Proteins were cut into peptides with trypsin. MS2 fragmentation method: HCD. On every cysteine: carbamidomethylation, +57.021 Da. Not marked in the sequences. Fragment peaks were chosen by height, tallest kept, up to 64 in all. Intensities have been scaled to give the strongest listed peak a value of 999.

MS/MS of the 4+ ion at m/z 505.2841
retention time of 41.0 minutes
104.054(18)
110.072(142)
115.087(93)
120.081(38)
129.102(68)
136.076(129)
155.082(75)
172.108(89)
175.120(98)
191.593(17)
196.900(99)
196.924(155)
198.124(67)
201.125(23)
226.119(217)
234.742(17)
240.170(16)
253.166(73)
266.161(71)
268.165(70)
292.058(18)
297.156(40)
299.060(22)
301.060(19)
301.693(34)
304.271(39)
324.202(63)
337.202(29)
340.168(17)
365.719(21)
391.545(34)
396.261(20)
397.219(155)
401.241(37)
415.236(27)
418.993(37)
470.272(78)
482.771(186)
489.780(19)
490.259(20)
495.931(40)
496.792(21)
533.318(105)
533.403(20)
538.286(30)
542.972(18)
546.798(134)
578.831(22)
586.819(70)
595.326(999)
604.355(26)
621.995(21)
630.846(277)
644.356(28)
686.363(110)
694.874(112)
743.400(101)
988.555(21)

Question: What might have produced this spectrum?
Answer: HKPGLPQAPQGPSPRPPTR
Estimated probability: 99%
Close rivals: none in contention

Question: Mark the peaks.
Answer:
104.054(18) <?>
110.072(142) <imm(H)>
115.087(93) <?>
120.081(38) <?>
129.102(68) <?>
136.076(129) <?>
155.082(75) <int(PG)>
172.108(89) <?>
175.120(98) <y1>
191.593(17) <?>
196.900(99) <?>
196.924(155) <?>
198.124(67) <int(PQ-28)>
201.125(23) <?>
226.119(217) <int(PQ)>
234.742(17) <?>
240.170(16) <?>
253.166(73) <?>
266.161(71) <b2>
268.165(70) <int(PGL)>
292.058(18) <?>
297.156(40) <int(PQA)>
299.060(22) <?>
301.060(19) <?>
301.693(34) <?>
304.271(39) <?>
324.202(63) <?>
337.202(29) <?>
340.168(17) <?>
365.719(21) <?>
391.545(34) <?>
396.261(20) <int(KPGL)>
397.219(155) <y11^3>
401.241(37) <?>
415.236(27) <b8^2>
418.993(37) <?>
470.272(78) <y4>
482.771(186) <y9^2>
489.780(19) <?>
490.259(20) <?>
495.931(40) <y14^3>
496.792(21) <?>
533.318(105) <b5>
533.403(20) <?>
538.286(30) <y10-17^2>
542.972(18) <?>
546.798(134) <y10^2>
578.831(22) <?>
586.819(70) <y11-17^2>
595.326(999) <y11^2>
604.355(26) <?>
621.995(21) <?>
630.846(277) <y12^2>
644.356(28) <?>
686.363(110) <y13-17^2>
694.874(112) <y13^2>
743.400(101) <y14^2>
988.555(21) <?>

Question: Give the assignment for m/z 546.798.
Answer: At m/z 546.798: y10^2, corresponding to the last 10 residues (QGPSPRPPTR), charge 2+.

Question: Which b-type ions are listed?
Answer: b2, b5 and b8.

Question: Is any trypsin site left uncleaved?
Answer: None present.